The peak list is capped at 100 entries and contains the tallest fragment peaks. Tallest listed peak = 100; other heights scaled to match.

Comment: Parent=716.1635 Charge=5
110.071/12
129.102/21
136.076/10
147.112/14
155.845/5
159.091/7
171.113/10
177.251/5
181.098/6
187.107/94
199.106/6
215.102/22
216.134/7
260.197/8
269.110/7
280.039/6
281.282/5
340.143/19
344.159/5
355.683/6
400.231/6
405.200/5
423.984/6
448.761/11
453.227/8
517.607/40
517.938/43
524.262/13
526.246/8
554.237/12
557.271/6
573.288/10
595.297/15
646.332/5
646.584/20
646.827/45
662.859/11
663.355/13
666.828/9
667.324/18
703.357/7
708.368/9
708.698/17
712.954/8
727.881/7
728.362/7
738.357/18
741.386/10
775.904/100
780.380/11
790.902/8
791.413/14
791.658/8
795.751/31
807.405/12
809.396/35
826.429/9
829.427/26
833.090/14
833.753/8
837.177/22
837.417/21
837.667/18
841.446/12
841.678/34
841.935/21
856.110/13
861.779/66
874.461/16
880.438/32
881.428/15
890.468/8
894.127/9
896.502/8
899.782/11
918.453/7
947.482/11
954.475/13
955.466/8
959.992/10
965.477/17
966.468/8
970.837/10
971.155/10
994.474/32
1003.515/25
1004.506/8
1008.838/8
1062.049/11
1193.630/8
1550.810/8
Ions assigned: 147.112 [y1 +K]; 260.197 [y2 +L]; 448.761 [y7^2]; 662.859 [y11^2]; 1550.810 [y13 +PE]; 775.904 [y13^2]; 517.607 [y13^3]; 954.475 [y16^2 +EEV]; 1062.049 [y18^2 +SK]; 708.368 [y18^3]; 741.386 [y19^3 +V]; 795.751 [y20^3 +Y]; 829.427 [y21^3 +T]; 861.779 [y22^3 +P]; 899.782 [y23^3 +N]; 970.837 [y26^3 +AAA]; 215.102 [b2 +DV]; 554.237 [b5 +AMH]; 667.324 [b6 +I]; 738.357 [b7 +A]; 809.396 [b8 +A]; 405.200 [b8^2]; 880.438 [b9 +A]; 994.474 [b10 +N]; 708.698 [b20^3]; 129.102 [y1-H2O]; 826.429 [b16-H2O^2]; 955.466 [b18-H2O^2]; 187.107 [a2]; 526.246 [a5]; 171.113 [int. VA]; 181.098 [int. PT-H2O]; 199.106 [int. PT]; 216.134 [int. SK]; 340.143 [int. AMH]; 453.227 [int. AMHI]; 110.071 [imm. H]; 136.076 [imm. Y]; 517.938 [y13^3 iso1]; 663.355 [y11^2 iso1]
First choice: DVAMHIAAANPTYVSKEEVPEAEVEHEKEILK
Conf.: almost certain, 99%
Cleavages seen: 18 of 31; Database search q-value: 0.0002; Measured neutral mass: 3575.781 Da; Order not fixed by the main ion series: D1-V2, A3-H5, S15-K16, E17-V19, A22-E25, H26-I30

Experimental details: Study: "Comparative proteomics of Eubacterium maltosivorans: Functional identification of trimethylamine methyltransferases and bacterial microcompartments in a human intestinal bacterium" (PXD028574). The sample derives from Eubacterium maltosivorans. Eubacterium maltosivorans, a human gut bacterium, was grown on different quaternary amines (carnitine, choline, betaine) and a further condition to identify proteins such as trimethylamine methyltransferases and bacterial microcompartment proteins involved in their degradation. Each condition was done in two biological replicates and analysed by shotgun proteomics. The sample: material: cells; medium: basal medium with 2.5 g/L peptone and 2.5 g/L yeast extract; time: late exponential phase. Cleaved with trypsin. The spectra come from Orbitrap Exploris 480, and fragmentation was by HCD.